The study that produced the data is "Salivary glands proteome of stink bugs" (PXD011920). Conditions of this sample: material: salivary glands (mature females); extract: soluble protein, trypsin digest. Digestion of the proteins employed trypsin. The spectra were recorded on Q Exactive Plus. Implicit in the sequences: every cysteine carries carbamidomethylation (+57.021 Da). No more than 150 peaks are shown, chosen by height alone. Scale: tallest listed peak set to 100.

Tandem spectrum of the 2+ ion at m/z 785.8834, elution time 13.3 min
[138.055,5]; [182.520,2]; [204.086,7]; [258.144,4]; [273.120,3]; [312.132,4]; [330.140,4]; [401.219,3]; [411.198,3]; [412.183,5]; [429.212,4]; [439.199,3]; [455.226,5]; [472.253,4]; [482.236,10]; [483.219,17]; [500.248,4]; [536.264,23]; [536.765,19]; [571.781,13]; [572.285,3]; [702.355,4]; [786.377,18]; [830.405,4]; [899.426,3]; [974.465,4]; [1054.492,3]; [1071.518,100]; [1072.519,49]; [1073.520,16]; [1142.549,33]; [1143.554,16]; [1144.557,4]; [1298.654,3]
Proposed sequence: GNTGVAPGSGAGGASSPAR (confidence 90%)
Molecular formula: C62H103N23O25 | Theoretical neutral mass: 1569.7495 Da | Precursor error: +1.7 ppm | Explained intensity: 89% | Bond coverage: 8 of 18 | Neutral mass: 1569.752 Da | Order taken from the database: G1-T3, G8-S9, G10-A11, G12-A14, S15-R19
Peak annotations: int. TGV 258.144 | b3 273.120 | b4-H2O 312.132 | b4 330.140 | b5-H2O 411.198 | b5-NH3 412.183 | b5 429.212 | a6 472.253 | b6-H2O 482.236 | b6-NH3 483.219 | b6 500.248 | y13²⁺ 536.264 | y13²⁺+i 536.765 | y14²⁺ 571.781 | y14²⁺+i 572.285 | y8 702.355 | y10 830.405 | y11-H2O 899.426 | y12 974.465 | b14 1054.492 | y13 1071.518 | y13+i 1072.519 | y13+2i 1073.520 | y14 1142.549 | y14+i 1143.554 | y14+2i 1144.557 | y16 1298.654